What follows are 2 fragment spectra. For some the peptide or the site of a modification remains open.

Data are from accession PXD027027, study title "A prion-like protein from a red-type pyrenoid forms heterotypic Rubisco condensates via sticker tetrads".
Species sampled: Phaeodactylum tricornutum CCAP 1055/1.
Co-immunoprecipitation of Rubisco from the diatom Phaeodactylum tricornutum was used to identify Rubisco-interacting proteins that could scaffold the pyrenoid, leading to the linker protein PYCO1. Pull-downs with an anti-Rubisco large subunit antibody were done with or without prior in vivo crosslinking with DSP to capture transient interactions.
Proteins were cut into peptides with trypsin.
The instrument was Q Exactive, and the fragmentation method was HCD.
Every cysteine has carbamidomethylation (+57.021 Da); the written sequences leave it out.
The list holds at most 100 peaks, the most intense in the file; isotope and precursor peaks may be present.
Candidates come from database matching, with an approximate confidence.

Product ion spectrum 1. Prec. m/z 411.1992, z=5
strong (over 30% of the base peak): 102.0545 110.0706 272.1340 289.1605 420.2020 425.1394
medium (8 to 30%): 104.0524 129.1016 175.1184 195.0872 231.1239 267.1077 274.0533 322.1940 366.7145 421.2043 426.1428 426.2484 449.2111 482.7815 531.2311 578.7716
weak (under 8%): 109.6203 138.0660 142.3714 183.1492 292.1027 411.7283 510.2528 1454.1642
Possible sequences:
1) HGDDLRNTKHEISEMNR, strong, 90%
Chemical formula: C82H134N30O30S | Theoretical neutral mass: 2050.9603 Da | Intensity explained: 75%
What each peak is: 175.1184 y1+, 289.1605 y2+, 420.2020 y3+, 195.0872 b2+, 425.1394 b4+, 272.1340 y2-NH3+, 531.2311 y4-H2O+, 292.1027 b3-H2O+, 510.2528 b9-H2O++, 267.1077 int HE, 102.0545 E immonium, 104.0524 M immonium, 110.0706 H immonium, 421.2043 y3+ iso1, 426.1428 b4+ iso1

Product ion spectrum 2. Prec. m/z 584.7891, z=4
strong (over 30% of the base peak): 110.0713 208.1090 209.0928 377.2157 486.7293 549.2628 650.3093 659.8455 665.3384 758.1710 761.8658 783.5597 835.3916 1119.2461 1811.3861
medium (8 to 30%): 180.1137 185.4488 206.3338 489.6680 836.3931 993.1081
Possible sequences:
1) QPGSTVHGRLETTHGQTGDTTR, weak, 60%
2) other, weak, 40%
What each peak is: 377.2157 y3+, 549.2628 y5+, 650.3093 y6+, 835.3916 y8+, 486.7293 y9++, 208.1090 b2-H2O+, 209.0928 b2-NH3+, 110.0713 H immonium, 836.3931 y8+ iso1